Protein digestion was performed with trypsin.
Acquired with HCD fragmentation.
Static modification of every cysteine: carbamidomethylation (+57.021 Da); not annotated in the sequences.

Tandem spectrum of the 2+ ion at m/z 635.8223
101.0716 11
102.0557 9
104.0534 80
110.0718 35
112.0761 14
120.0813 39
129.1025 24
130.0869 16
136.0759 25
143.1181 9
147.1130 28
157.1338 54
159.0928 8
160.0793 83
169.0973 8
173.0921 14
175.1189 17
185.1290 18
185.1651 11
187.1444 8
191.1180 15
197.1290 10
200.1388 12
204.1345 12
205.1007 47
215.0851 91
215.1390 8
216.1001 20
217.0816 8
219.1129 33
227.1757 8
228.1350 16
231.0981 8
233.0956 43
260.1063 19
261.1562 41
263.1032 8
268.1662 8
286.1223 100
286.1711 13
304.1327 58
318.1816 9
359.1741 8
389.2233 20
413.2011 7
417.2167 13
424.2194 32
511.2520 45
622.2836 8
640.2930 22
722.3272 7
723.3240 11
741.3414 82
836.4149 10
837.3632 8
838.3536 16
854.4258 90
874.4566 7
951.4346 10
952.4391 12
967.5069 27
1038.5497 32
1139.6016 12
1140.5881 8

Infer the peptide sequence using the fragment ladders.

The neutral mass is 1269.630 Da for the 2+ precursor at m/z 635.8223.

y ladder, read from the C-terminal end, beginning with water plus a proton (19.018):
y1 147.1130: +128.0952 = K
y2 204.1345: +57.0215 = G
y3 261.1562: +57.0217 = G
y4 424.2194: +163.0632 = Y
y5 511.2520: +87.0326 = S
y6 640.2930: +129.0410 = E
y7 741.3414: +101.0484 = T
y8 854.4258: +113.0844 = L/I
y9 967.5069: +113.0811 = L/I
y10 1038.5497: +71.0428 = A
y11 1139.6016: +101.0519 = T
Between the last y ion and the whole peptide (MH+): 131.04 = M

Start at 1.007 (a proton) and follow the b series from the N-terminus:
b2 233.0956: +232.0883 = a gap, perhaps M + T
b3 304.1327: +71.0371 = A
b4 417.2167: +113.0840 = L/I

Matched to MTAILTESYGGK, 1269.627 Da calc. The steps do not tell L from I, so the letters chosen there are not shown by the ladders.

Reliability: near certain, 99%
Annotated peaks:
102.0557	immonium E
104.0534	immonium M
129.1025	y1-H2O
130.0869	y1-NH3
136.0759	immonium Y
147.1130	y1
157.1338	AI-CO internal
173.0921	TA internal
185.1290	AI internal
187.1444	LT-CO internal
197.1290	LT-H2O internal
204.1345	y2
205.1007	a2
215.0851	b2-H2O
215.1390	LT internal
217.0816	ES internal
227.1757	IL internal
231.0981	TE internal
233.0956	b2
261.1562	y3
286.1223	b3-H2O
304.1327	b3
389.2233	a4
417.2167	b4
424.2194	y4
511.2520	y5
622.2836	y6-H2O
640.2930	y6
741.3414	y7
836.4149	y8-H2O
854.4258	y8
967.5069	y9
1038.5497	y10
1139.6016	y11